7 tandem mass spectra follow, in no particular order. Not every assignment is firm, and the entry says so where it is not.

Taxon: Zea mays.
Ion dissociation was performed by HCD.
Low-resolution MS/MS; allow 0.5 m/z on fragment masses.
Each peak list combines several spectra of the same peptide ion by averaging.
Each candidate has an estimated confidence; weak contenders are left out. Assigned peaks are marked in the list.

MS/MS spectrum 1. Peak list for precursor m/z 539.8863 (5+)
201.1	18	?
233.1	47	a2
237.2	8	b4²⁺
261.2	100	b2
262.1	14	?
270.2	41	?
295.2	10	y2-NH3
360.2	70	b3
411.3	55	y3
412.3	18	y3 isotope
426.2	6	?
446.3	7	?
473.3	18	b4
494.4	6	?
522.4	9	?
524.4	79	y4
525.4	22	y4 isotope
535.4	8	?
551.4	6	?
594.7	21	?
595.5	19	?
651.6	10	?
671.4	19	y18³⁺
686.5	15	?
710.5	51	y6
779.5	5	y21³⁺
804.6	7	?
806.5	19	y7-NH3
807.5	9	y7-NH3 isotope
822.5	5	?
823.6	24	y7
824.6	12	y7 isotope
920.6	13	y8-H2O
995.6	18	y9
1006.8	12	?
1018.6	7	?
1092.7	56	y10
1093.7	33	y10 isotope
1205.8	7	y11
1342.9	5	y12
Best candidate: MEVLPDPSTVHFHLPGDLSVLVHR
Reliability: strong, 90%
Alternative assignments: n/a
Chemical formula: C122H191N33O34S | Stretches of unproven order: M1-E2, P5-D6, P7-F12, G16-D17, S19-V20, V22-R24

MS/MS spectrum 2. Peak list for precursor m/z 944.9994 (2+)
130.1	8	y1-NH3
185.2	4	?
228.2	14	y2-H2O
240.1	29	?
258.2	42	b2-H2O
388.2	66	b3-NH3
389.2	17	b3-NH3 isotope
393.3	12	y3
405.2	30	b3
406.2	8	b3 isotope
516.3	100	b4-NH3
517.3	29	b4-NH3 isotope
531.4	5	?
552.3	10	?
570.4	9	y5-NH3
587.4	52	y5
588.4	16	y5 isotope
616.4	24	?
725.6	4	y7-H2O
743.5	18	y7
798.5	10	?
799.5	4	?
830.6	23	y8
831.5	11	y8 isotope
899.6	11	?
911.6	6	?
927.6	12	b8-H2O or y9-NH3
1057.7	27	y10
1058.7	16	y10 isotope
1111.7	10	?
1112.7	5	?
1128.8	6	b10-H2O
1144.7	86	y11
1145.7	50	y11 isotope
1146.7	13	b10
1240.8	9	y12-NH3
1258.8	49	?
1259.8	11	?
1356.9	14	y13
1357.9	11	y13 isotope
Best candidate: QFEQVLSLNSGVGHFVK
Reliability: very strong, 99%
Alternative assignments: n/a
Chemical formula: C86H133N23O25 | Stretches of unproven order: Q1-E3, V5-L6, L8-N9, G11-V12, G13-H14, F15-K17

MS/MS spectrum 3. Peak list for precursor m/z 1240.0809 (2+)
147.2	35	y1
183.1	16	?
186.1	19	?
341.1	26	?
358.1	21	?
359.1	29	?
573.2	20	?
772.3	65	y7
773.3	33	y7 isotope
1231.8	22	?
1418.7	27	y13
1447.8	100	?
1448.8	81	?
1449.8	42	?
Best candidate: LAGYPTTLDEDEAM(+15.99)LADGNLEPK
Reliability: weak, 60%
Alternative assignments: n/a

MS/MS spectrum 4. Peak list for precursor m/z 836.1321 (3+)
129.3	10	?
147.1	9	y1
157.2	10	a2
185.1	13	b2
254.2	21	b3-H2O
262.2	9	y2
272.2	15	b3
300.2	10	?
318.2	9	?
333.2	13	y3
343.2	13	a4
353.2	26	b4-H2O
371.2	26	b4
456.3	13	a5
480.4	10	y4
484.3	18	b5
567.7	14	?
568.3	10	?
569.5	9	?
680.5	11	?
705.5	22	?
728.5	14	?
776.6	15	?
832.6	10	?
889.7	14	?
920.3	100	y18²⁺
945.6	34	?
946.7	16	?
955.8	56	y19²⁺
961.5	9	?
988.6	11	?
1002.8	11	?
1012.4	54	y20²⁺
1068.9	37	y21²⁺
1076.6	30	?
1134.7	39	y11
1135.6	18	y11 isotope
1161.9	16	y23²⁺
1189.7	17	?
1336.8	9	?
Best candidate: PSSVLLAPAARPLVPPGFANAFADK
Reliability: strong, 90%
Alternative assignments: n/a
Chemical formula: C117H184N30O31 | Stretches of unproven order: P1-S2, P8-V14, P15-A21

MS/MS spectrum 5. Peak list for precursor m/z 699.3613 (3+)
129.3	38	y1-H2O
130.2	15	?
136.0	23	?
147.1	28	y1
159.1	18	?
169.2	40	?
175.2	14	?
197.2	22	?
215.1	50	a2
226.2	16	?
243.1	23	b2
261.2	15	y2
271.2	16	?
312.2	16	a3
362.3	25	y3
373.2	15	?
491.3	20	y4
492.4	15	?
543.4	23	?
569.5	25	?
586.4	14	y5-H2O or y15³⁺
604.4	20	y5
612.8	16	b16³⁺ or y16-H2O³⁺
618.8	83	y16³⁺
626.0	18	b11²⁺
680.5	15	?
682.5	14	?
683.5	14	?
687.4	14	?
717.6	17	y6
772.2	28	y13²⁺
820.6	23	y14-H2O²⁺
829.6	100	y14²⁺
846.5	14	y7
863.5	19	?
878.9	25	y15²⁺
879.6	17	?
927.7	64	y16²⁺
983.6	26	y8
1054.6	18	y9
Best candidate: LEPVN(+0.98)C(+57.02)KSLAHELLETNK
Reliability: very strong, 99%
Alternative assignments: n/a
Chemical formula: C90H150N24O31S | Stretches of unproven order: L1-E2, C6-L9

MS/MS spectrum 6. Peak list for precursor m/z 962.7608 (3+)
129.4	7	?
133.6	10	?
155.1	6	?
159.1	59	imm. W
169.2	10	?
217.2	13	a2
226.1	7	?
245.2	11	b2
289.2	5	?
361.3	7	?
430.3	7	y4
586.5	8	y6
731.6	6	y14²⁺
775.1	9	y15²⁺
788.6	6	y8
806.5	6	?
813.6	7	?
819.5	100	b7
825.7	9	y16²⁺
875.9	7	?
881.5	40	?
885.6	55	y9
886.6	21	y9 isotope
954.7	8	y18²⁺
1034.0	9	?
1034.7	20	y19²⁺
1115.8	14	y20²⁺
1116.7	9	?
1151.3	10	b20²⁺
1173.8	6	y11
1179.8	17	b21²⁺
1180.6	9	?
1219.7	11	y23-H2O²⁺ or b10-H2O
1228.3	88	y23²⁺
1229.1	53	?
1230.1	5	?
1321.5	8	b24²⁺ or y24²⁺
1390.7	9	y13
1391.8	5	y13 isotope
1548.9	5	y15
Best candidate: LMWPGAYC(+57.02)EQ(+0.98)TSAGC(+57.02)C(+57.02)KPTTGVSPAR
Reliability: very strong, 99%
Alternative assignments: n/a
Chemical formula: C121H188N34O40S4 | Stretches of unproven order: L1-M2, P4-A6, E9-Q10, G14-C15, C16-K17, S23-R26

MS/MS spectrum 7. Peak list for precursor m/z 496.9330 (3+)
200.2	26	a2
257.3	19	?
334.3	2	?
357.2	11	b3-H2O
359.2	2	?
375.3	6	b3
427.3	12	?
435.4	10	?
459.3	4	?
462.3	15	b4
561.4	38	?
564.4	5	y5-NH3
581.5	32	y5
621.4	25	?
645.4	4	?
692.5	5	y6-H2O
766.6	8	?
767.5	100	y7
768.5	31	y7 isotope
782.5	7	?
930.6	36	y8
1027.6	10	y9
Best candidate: QVFSPYGEVVHVK
Reliability: strong, 90%
Alternative assignments: n/a
Chemical formula: C70H105N17O19 | Stretches of unproven order: Q1-F3, G7-E8, V9-K13